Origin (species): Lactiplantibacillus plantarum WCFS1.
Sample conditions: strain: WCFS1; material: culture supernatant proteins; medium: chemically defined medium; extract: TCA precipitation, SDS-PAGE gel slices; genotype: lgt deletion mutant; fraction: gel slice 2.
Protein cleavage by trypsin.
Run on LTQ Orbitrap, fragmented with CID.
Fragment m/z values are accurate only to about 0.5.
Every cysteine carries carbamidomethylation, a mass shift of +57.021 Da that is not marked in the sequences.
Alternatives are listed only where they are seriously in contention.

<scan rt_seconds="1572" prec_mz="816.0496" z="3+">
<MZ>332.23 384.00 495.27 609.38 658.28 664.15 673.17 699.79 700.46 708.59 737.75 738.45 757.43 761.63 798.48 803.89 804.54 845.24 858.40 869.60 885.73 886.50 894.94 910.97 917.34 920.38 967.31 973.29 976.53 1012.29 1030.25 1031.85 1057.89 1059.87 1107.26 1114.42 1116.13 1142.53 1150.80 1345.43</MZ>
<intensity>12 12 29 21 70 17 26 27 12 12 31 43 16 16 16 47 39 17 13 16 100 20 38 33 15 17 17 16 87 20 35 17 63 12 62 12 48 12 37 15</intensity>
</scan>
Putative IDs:
* NTPAGNAPS(+27.99)VGTYSAGDTVYYNAK (fair)
* NTPAGNAPSVGTYS(+27.99)AGDTVYYNAK (speculative)
The doubt is over which residue is modified.
Precursor neutral mass: 2445.127 Da
Interpreted peaks (first sequence): [(332.23, "y(3)"), (495.27, "y(4)"), (658.28, "y(5)"), (757.43, "y(6)"), (858.40, "y(7)"), (973.29, "y(8)"), (1030.25, "y(9)"), (910.97, "y(17)++"), (1031.85, "y(20)++"), (1116.13, "y(22)++"), (384.00, "b(4)"), (1345.43, "b(14)"), (673.17, "b(14)++"), (737.75, "b(16)++"), (845.24, "b(18)++"), (894.94, "b(19)++"), (976.53, "b(20)++"), (1057.89, "b(21)++"), (1150.80, "b(23)++"), (920.38, "b(10)-NH3"), (699.79, "b(15)-H2O++"), (885.73, "b(19)-H2O++"), (967.31, "b(20)-H2O++")]